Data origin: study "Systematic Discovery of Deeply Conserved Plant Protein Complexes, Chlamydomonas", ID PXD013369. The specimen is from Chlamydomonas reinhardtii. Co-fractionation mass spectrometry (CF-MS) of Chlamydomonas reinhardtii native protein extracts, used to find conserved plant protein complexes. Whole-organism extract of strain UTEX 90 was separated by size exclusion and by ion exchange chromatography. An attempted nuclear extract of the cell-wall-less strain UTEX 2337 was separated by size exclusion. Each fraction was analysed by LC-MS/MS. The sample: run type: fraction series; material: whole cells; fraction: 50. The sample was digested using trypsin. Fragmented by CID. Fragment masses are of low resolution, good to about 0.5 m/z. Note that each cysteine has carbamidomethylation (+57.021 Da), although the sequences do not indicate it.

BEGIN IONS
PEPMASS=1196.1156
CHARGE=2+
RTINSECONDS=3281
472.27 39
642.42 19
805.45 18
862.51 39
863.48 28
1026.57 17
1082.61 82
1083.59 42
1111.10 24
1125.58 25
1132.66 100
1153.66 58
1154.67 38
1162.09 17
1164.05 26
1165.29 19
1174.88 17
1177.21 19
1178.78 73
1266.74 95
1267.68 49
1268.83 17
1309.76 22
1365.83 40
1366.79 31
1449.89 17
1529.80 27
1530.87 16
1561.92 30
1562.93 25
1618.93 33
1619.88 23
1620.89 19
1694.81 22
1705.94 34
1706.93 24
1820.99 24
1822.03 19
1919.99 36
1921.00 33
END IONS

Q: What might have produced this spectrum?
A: QVEDVDSGPVVLAGYGYGLPISR (prob. 0.99)

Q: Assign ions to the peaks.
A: y6 642.42; y7 805.45; y8 862.51; y10 1082.61; y11 1153.66; y12 1266.74; y13 1365.83; y15 1561.92; y16 1618.93; y17 1705.94; y18 1820.99; b10 1026.57; b11 1125.58; b13 1309.76; b15 1529.80; b4 or y4 472.27; y19 or b19 1919.99; y8 13C 863.48; y10 13C 1083.59; y11 13C 1154.67; y12 13C 1267.68; b15 13C 1530.87; y15 13C 1562.93; y16 13C 1619.88; y17 13C 1706.93; y18 13C 1822.03

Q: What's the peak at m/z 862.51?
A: m/z 862.51 = y8; the last 8 residues (GYGLPISR), charge 1+.

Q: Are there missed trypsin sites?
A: No, none.

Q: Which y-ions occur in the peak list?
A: y6, y7, y8, y10, y11, y12, y13, y15, y16, y17 and y18.

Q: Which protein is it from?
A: Protein-serine/threonine kinase (CHLRE_05g241750v5, A8I520), residues 342 to 364.